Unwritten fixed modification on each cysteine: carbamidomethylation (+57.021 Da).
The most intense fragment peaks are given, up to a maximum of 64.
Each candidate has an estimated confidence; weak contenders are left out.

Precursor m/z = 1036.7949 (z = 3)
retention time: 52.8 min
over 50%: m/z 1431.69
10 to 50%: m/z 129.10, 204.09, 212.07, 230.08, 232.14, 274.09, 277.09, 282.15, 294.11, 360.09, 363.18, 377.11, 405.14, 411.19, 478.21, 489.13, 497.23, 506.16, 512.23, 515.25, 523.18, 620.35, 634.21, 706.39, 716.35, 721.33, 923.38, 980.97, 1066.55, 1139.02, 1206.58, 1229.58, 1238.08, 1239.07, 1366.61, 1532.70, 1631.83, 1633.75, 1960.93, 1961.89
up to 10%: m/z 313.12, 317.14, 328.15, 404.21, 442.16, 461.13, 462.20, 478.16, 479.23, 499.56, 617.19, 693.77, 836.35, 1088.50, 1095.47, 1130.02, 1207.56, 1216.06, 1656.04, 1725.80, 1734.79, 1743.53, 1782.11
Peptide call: DNM(+15.99)EQPTTSQPETTTPQGLLSDKDDMGR - 0.99
Molecular formula: C124H202N36O53S2 | Calculated monoisotopic mass: 3107.3659 Da | Bond coverage: 15 of 27 | Protein: Acrosomal protein KIAA1210 (KIAA1210, Q9ULL0) | Organism: Homo sapiens | Measured neutral mass: 3107.363 Da | Order taken from the database: D1-N2, P6-T7, S9-Q10, P11-T15, P16-Q17, G18-L20, K23-D24, G27-R28
What each peak is:
232.14  y2 +GR
363.18  y3 +M
478.21  y4 +D
721.33  y6 +KD
836.35  y7 +D
923.38  y8 +S
462.20  y8²⁺
1206.58  y11 +GLL
1431.69  y13 +PQ
716.35  y13²⁺
1960.93  y18
980.97  y18²⁺
1088.50  y20²⁺ +SQ
1139.02  y21²⁺ +T
1238.08  y23²⁺ +PT
230.08  b2 +DN
377.11  b3 +M(+15.99)
506.16  b4 +E
634.21  b5 +Q
1130.02  y21-H2O²⁺
1229.58  y23-NH3²⁺
212.07  b2-H2O
313.12  b3-CH4SO
360.09  b3-NH3
442.16  b4-CH4SO
489.13  b4-NH3
617.19  b5-NH3
478.16  a4
277.09  int. M(+15.99)E
317.14  int. TSQ
328.15  int. PET
405.14  int. M(+15.99)EQ
515.25  int. PTTSQ

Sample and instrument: Sample: Homo sapiens. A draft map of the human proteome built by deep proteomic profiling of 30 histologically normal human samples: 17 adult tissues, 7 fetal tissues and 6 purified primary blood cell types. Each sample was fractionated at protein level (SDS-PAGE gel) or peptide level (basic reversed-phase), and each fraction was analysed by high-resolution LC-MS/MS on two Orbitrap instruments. The sample: clinical group: histologically normal; time: adult; material: testis; extract: basic reversed-phase peptide fractionation; method: basic reversed-phase fractionation, LTQ Orbitrap Elite; fraction: 21. Digested with trypsin. Method used for fragmentation: HCD.